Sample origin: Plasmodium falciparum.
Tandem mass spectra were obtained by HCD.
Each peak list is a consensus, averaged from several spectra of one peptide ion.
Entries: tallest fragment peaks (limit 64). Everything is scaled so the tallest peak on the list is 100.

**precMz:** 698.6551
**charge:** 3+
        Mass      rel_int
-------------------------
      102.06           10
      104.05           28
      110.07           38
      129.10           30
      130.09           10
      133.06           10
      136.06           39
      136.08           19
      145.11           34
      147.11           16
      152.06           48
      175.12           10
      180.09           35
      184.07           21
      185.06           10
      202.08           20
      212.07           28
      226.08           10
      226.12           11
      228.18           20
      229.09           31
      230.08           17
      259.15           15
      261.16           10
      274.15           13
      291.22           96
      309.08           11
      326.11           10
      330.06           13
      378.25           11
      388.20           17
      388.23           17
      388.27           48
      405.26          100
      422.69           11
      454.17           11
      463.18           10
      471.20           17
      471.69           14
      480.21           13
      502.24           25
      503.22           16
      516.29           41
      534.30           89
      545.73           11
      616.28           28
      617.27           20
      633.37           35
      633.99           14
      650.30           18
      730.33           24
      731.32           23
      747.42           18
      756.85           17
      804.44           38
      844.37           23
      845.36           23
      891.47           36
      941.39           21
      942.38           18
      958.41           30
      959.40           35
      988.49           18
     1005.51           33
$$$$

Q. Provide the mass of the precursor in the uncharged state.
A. It is 2092.943 Da, since (m/z − 1.00728) × 3 gives that value.

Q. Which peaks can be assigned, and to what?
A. 291.22 -> y1 +K[iTRAQ4plex] | 405.26 -> y2 +N | 534.30 -> y3 +E | 633.37 -> y4 +V | 747.42 -> y5 +N | 804.44 -> y6 +G | 891.47 -> y7 +S | 1005.51 -> y8 +N | 274.15 -> b1 +[iTRAQ4plex]-E | 388.20 -> b2 +N | 502.24 -> b3 +N | 616.28 -> b4 +N | 730.33 -> b5 +N | 844.37 -> b6 +N | 958.41 -> b7 +N | 388.23 -> y2-NH3 | 516.29 -> y3-H2O | 988.49 -> y8-NH3 | 941.39 -> b7-NH3 | 184.07 -> internal-NS-H2O | 202.08 -> internal-NS | 229.09 -> internal-NN | 102.06 -> Imm-E | 104.05 -> Imm-M | 145.11 -> tag ion | 731.32 -> b5 iso1 | 845.36 -> b6 iso1 | 942.38 -> b7-NH3 iso1 | 959.40 -> b7 iso1

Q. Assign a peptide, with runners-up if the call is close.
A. [iTRAQ4plex]-ENNNNNNMNSGNVENK[iTRAQ4plex]
Reliability: 99%

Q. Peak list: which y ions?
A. y1, y2, y3, y4, y5, y6, y7 and y8.